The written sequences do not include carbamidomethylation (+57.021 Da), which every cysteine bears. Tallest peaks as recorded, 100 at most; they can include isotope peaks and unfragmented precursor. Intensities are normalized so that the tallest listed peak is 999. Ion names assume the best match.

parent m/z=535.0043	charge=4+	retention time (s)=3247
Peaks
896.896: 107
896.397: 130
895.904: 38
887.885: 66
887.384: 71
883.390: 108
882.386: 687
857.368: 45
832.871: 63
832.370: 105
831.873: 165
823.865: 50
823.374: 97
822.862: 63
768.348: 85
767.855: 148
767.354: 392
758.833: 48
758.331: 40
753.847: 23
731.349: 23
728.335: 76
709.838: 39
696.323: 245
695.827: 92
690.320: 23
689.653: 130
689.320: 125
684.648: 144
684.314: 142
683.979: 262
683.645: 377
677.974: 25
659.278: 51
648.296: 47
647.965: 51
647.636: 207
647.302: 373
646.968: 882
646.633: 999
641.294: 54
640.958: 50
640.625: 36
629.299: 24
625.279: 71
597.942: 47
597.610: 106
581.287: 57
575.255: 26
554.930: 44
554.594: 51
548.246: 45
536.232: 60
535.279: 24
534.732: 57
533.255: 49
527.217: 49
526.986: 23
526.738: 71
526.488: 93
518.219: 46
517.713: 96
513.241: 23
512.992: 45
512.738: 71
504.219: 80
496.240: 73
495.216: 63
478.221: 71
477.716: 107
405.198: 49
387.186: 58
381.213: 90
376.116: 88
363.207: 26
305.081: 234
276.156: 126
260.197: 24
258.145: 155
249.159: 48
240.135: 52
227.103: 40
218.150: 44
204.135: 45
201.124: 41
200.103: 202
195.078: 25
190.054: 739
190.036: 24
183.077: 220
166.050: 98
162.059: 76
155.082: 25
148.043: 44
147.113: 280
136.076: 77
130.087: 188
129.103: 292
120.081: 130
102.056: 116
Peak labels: 147.11 = y1 | 276.16 = y2 | 405.20 = y3 | 575.26 = y9(2+) | 695.83 = y11(2+) | 554.59 = y13(3+) | 895.90 = y14(2+) | 597.61 = y14(3+) | 646.63 = y15(3+) | 689.32 = y16(3+) | 200.10 = b2 | 129.10 = y1-18 | 130.09 = y1-17 | 258.15 = y2-18 | 387.19 = y3-18 | 183.08 = b2-17 | 548.25 = int(FERD) | 102.06 = imm E | 120.08 = imm F | 554.93 = y13(3+) M+1 | 597.94 = y14(3+) M+1 | 646.97 = y15(3+) M+1 | 647.30 = y15(3+) M+2 | 647.64 = y15(3+) M+3 | 689.65 = y16(3+) M+1
Match: AQFERDLQTRDEQN[Deamidated]EEK (confidence 75%); or AQFERDLQTRDEQ[Deamidated]NEEK (confidence 15%); or AQFERDLQ[Deamidated]TRDEQNEEK (confidence 5%)
The fragments leave the site open.
From protein: Myosin-10 (MYH10, P35580)
Residues: 1574-1590
Species: Homo sapiens
Measured neutral mass: 2135.988 Da

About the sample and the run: The specimen is from Homo sapiens. Experimental condition: method: Q Exactive, LC-MS/MS. Peptides were produced with trypsin as the protease. Fragmentation mode: HCD.